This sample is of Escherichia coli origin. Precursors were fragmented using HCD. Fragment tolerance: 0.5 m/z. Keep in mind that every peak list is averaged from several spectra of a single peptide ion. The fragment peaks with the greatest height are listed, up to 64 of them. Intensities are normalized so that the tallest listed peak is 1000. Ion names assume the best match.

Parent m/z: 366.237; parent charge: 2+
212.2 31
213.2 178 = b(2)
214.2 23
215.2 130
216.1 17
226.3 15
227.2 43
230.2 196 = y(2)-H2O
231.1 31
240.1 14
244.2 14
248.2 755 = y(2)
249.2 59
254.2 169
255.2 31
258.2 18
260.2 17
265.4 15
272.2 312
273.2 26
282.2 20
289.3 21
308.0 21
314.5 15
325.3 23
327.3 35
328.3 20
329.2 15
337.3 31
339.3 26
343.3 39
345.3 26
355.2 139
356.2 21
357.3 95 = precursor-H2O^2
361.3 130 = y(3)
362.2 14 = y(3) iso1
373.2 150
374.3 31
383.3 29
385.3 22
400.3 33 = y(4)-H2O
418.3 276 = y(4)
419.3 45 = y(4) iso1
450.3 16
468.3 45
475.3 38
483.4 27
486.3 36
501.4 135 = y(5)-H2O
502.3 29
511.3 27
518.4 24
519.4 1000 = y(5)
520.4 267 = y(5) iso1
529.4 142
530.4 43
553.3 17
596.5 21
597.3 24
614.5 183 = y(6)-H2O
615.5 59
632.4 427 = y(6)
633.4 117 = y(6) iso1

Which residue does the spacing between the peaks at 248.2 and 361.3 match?
Measured gap 113.1 versus residue mass 113.1: a match to leucine or isoleucine (L/I).

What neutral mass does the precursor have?
Taking the proton mass 1.00728 off the m/z and then multiplying by 2 gives 730.459 Da.

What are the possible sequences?
VLTGLTK
Match confidence: 98%

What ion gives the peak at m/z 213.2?
Ion b(2) is the peak at m/z 213.2: the first 2 residues (VL), charge 1+.

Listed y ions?
y2, y3, y4, y5 and y6.

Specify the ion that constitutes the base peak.
m/z 519.4 is identified as y(5), representing the last 5 residues (TGLTK), charge 1+.

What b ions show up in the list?
b2.